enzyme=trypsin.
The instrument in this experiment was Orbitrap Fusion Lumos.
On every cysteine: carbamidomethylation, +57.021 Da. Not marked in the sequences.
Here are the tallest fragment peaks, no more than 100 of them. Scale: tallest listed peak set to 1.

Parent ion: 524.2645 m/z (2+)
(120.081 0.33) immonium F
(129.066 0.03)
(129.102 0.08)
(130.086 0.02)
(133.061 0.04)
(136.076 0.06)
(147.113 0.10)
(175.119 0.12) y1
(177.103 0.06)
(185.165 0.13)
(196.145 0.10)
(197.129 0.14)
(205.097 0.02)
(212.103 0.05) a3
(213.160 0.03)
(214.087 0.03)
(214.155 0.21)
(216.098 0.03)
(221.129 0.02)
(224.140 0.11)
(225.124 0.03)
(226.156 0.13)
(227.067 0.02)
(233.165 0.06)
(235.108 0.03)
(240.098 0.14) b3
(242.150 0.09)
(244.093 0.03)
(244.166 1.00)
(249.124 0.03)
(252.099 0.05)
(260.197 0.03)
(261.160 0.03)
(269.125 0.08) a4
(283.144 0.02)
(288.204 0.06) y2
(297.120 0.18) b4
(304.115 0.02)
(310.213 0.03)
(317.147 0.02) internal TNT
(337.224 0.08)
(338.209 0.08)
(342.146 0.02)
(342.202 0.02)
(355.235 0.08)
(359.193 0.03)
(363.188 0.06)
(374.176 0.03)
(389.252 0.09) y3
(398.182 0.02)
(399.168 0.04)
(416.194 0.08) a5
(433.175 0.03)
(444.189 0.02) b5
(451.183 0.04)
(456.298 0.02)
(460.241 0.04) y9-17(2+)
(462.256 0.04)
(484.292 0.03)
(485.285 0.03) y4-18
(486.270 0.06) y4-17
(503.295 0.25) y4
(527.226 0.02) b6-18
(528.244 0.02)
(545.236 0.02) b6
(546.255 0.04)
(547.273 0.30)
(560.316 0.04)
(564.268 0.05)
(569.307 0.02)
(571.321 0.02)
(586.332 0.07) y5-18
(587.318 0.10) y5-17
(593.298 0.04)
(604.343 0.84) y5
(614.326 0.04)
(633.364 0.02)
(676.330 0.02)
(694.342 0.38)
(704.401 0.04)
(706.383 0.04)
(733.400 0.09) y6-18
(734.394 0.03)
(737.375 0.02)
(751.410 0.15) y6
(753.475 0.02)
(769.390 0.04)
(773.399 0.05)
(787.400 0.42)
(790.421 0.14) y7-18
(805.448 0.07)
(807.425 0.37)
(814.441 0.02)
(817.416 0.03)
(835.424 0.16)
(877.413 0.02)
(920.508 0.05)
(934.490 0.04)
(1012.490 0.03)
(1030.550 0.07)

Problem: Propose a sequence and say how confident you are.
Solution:
#1 [Gln->pyro-Glu]-QGAGFTNTIR, probability 99%
Likely co-fragmented peptide: LVELMVSEK, 2+, precursor 524.29. Ions: y1 147.113 | b2 213.160 | b3 342.202 | y3 363.188 | y4 462.256 | y5 593.298 | y6 706.383 | y7 835.424 | y8 934.490